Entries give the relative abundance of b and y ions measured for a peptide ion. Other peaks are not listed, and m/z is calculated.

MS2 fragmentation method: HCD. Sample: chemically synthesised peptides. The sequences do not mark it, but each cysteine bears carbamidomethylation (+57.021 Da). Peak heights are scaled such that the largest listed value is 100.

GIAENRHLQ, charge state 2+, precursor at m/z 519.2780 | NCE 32
1) 147.076;100% = y1
2) 171.113;17% = b2
3) 242.150;16% = b3
4) 260.160;12% = y2
5) 389.701;13% = b7++
6) 434.225;24% = y7++
7) 446.243;13% = b8++
8) 667.363;17% = y5
9) 778.395;34% = b7
10) 796.406;35% = y6
11) 867.443;66% = y7
12) 891.480;17% = b8

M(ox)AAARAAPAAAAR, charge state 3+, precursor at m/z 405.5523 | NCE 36
1) 175.119;75% = y1
2) 219.080;15% = b2
3) 246.156;11% = y2
4) 259.131;2% = b5++
5) 278.664;21% = y6++
6) 294.650;3% = b6++
7) 317.193;27% = y3
8) 388.230;73% = y4
9) 427.751;3% = y9++
10) 459.267;71% = y5
11) 463.270;18% = y10++
12) 498.789;53% = y11++
13) 534.307;33% = y12++
14) 556.320;100% = y6
15) 627.357;25% = y7
16) 659.329;12% = b7
17) 698.394;35% = y8

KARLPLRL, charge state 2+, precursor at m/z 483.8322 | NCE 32
1) 132.102;72% = y1
2) 356.240;26% = b3
3) 384.266;36% = y6++
4) 418.285;100% = b7++
5) 419.785;53% = y7++
6) 498.340;55% = y4
7) 611.424;68% = y5
8) 679.461;71% = b6